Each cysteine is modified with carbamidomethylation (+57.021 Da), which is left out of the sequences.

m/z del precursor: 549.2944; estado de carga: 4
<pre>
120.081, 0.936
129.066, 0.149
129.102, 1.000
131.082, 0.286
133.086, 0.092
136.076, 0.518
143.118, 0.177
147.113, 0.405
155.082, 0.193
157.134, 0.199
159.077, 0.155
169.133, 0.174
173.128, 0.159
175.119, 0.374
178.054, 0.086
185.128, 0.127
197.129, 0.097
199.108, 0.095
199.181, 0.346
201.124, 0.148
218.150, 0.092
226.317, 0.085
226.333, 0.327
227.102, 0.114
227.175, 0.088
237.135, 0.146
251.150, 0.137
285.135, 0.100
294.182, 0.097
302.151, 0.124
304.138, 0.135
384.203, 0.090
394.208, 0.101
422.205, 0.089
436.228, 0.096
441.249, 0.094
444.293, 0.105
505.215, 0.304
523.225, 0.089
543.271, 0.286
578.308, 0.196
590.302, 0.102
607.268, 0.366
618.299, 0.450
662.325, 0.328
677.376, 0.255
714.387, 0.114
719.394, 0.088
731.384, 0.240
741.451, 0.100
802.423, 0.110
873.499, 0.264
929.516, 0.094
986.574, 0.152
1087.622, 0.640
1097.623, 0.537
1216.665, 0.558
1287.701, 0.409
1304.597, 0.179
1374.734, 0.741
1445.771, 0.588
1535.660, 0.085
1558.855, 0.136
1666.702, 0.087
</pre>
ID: EQQHLLASAETGRDLTGVLR
P(correct): 99%
Modified residues: none
Chemical formula: C92H156N30O32
Mass error: -0.8 ppm
Share of listed intensity explained: 33%
Backbone bonds with an ion: 10 of 19
Protein match: Spectrin beta chain, non-erythrocytic 2 (Sptbn2, Q9QWN8)
Protein positions: 659-678
Taxon: Rattus norvegicus
Precursor neutral mass: 2193.148 Da
Identified fragments: 1374.734 -> y13+ | 1087.622 -> y10+ | 1445.771 -> y14+ | 1216.665 -> y11+ | 618.299 -> b5-H2O+ | 1287.701 -> y12+ | 175.119 -> y1+ | 505.215 -> b4-H2O+ | 731.384 -> b6-H2O+ | 986.574 -> y9+ | 1558.855 -> y15+ | 714.387 -> y14-H2O++ | 802.423 -> b7-H2O+ | 444.293 -> y4+ | 523.225 -> b4+

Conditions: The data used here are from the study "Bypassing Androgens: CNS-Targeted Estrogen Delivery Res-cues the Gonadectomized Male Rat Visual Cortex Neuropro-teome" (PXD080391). Sample species: Rattus norvegicus. Conditions of this sample: strain: Brown Norway; material: visual cortex. The protease here was trypsin. What were the spectra measured on? Orbitrap Exploris 480.